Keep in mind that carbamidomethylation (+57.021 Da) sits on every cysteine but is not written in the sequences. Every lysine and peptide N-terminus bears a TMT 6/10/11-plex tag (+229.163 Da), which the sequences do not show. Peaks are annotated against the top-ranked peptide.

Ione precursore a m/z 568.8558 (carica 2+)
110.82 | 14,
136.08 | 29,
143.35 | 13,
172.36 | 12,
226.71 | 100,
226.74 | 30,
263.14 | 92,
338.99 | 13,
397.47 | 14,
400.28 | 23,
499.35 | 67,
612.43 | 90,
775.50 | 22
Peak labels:
* 263.14 = y2+
* 400.28 = b2+
* 499.35 = b3+
* 612.43 = b4+
* 775.50 = b5+
* 136.08 = imm. Y
Best match: AVVIYVPF
How sure: 99%
Modified residues: only the fixed ones
Elemental formula: C55[13C]4H90N9[15N]O12
Theoretical neutral mass: 1135.6844 Da
Precursor error: +11.1 ppm
Bond coverage: 5 of 7
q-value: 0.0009
Specificity: one end was not made by the enzyme
Order not shown by the fragments: A1-V2, P7-F8

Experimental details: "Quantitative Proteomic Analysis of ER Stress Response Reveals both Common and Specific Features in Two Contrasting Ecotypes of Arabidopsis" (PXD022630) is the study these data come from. The origin of the sample is Arabidopsis thaliana. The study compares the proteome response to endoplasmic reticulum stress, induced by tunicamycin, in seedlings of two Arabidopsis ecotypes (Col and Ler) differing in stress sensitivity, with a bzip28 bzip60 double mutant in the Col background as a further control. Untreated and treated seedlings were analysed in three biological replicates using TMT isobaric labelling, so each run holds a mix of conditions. Sample conditions: material: whole seedlings. The peptides result from digestion with trypsin. The instrument in this experiment was Q Exactive; ions were fragmented by HCD.